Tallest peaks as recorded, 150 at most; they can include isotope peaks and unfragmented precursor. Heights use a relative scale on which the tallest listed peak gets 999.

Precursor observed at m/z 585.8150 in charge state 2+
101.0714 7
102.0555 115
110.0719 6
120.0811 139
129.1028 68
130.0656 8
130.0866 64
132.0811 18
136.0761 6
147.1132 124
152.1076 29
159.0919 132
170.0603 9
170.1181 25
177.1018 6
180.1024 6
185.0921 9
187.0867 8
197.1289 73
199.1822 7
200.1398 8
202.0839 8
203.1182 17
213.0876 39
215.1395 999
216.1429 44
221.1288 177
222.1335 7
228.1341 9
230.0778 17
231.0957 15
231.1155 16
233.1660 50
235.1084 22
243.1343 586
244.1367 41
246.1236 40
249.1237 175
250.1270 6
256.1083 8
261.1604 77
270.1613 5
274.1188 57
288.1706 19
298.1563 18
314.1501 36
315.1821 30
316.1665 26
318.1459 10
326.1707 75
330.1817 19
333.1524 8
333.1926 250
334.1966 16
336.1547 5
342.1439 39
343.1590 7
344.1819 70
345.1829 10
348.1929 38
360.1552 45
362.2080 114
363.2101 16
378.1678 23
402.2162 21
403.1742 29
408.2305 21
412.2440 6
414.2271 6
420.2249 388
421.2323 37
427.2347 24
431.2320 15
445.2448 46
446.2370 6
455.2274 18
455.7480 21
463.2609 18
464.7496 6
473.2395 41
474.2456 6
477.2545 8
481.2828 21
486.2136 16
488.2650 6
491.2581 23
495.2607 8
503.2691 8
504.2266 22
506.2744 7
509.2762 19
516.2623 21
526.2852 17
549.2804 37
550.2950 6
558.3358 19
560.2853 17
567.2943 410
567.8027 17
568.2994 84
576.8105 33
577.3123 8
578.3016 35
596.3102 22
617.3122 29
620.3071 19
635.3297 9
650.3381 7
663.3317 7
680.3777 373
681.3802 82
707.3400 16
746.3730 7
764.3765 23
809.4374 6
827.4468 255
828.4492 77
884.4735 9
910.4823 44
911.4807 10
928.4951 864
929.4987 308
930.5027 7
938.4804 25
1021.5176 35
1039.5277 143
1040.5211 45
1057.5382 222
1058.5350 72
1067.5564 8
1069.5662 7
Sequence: LETFLFSWK
Estimated confidence: 0.99
Modifications: none
Molecular formula: C59H83N11O14
Precursor error: +2.9 ppm
Explained intensity: 87%
Bond coverage: 8 of 8
Source protein: Osmiophilic body protein G377 (PF3D7_1250100, Q8I4T3)
Species: Plasmodium falciparum
Measured neutral mass: 1169.615 Da
Annotated peaks:
102.0555 imm(E)
120.0811 imm(F)
129.1028 y1-H2O
130.0866 y1-NH3
147.1132 y1
159.0919 imm(W)
213.0876 ET-H2O internal
215.1395 a2
216.1429 a2 iso1
221.1288 TF-CO internal
222.1335 TF-CO internal iso1
231.0957 ET internal
231.1155 TF-H2O internal
233.1660 FL-CO internal
235.1084 FS internal
243.1343 b2
244.1367 b2 iso1
246.1236 SW-CO internal
249.1237 TF internal
250.1270 TF internal iso1
256.1083 SW-H2O internal
261.1604 FL internal
274.1188 SW internal
315.1821 y2-H2O
316.1665 y2-NH3
326.1707 b3-H2O
330.1817 LFS-H2O internal
333.1926 y2
334.1966 y2 iso1
344.1819 b3
345.1829 b3 iso1
348.1929 LFS internal
360.1552 ETF-H2O internal
362.2080 TFL internal
363.2101 TFL internal iso1
378.1678 ETF internal
402.2162 y3-H2O
408.2305 FLF internal
414.2271 y6++
420.2249 y3
421.2323 y3 iso1
455.7480 y7-H2O++
464.7496 y7++
473.2395 b4-H2O
474.2456 b4-H2O iso1
495.2607 FLFS internal
509.2762 TFLF internal
549.2804 y4-H2O
567.2943 y4
568.2994 y4 iso1
576.8105 precursor-H2O++
577.3123 precursor-H2O++ iso1
680.3777 y5
681.3802 y5 iso1
809.4374 y6-H2O
827.4468 y6
828.4492 y6 iso1
910.4823 y7-H2O
911.4807 y7-H2O iso1
928.4951 y7
929.4987 y7 iso1
930.5027 y7 iso2
1039.5277 y8-H2O
1057.5382 y8
1058.5350 y8 iso1

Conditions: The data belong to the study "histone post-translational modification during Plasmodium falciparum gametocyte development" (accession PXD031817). Derived from Plasmodium falciparum 3D7. Recorded for this sample: strain: 3D7; material: gametocytes; extract: acid-extracted histones, in-gel digest. Proteolysis was carried out with trypsin. Instrument: Q Exactive Plus.